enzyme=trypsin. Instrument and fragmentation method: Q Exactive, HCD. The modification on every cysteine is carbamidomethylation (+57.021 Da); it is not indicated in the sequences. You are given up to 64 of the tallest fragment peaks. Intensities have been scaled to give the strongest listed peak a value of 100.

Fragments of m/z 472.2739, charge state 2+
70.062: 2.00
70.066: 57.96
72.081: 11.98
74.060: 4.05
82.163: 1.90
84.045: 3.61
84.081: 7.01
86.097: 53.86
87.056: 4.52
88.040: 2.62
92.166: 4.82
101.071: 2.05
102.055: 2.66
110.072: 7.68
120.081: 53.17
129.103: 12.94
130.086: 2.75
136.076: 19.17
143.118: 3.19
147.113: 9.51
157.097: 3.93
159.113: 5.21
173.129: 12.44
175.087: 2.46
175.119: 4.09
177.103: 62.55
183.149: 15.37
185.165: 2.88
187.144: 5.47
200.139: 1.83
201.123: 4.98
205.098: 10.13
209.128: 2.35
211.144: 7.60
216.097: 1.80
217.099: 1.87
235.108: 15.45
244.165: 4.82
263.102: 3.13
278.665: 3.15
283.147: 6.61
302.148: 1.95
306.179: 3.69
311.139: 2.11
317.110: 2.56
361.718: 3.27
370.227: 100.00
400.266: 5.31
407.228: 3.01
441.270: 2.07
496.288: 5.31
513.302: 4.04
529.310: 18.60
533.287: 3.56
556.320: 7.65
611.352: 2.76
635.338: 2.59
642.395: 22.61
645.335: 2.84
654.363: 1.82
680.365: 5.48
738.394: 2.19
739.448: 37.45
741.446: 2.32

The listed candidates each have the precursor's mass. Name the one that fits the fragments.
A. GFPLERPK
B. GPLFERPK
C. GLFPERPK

(A)

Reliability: 99%
Peak labels: {"147.11": "y1", "244.17": "y2", "400.27": "y3", "529.31": "y4", "642.40": "y5", "739.45": "y6", "370.23": "y6^2+", "205.10": "b2", "302.15": "b3", "129.10": "y1-18", "130.09": "y1-17", "361.72": "y6-17^2+", "177.10": "a2", "183.15": "internal PL-28", "211.14": "internal PL", "496.29": "internal PLER", "70.07": "imm. P", "84.05": "imm. E-18", "84.08": "imm. K-17", "86.10": "imm. L/I", "102.06": "imm. E", "120.08": "imm. F"}